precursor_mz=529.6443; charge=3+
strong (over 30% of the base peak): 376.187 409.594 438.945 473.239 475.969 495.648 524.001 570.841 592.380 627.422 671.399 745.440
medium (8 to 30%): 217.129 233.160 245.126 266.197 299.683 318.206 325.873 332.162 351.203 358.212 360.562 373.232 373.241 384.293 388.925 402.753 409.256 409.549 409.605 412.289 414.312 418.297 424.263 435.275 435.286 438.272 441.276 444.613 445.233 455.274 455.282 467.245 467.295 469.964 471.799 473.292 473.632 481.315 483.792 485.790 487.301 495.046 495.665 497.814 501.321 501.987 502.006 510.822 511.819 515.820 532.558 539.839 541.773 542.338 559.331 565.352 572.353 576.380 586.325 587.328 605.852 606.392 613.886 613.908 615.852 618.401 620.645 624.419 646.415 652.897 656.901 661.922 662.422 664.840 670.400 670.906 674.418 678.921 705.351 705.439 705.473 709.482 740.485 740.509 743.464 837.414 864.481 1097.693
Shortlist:
- PFLDIQKKLGISLD (0.90)
Modifications: none
Chemical formula: C74H123N17O21
Precursor mass error: +2.0 ppm
Backbone bonds with an ion: 9 of 13
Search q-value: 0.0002
Species: Mus musculus
Precursor neutral mass: 1585.911 Da
Order taken from the database: P1-F2, Q6-K7, I11-S12, L13-D14
Fragment annotation: 745.440 y7, 373.232 y7^2, 245.126 b2, 358.212 b3, 473.239 b4, 586.325 b5, 485.790 b8^2, 542.338 b9^2, 570.841 b10^2, 670.906 b12^2

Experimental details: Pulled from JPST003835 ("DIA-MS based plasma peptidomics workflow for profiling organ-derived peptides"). Sample organism: Mus musculus. Recorded for this sample: material: cerebellum; extract: endogenous peptide extract. Note that the peptides were measured with no protease digestion. For these measurements the instrument was timsTOF HT.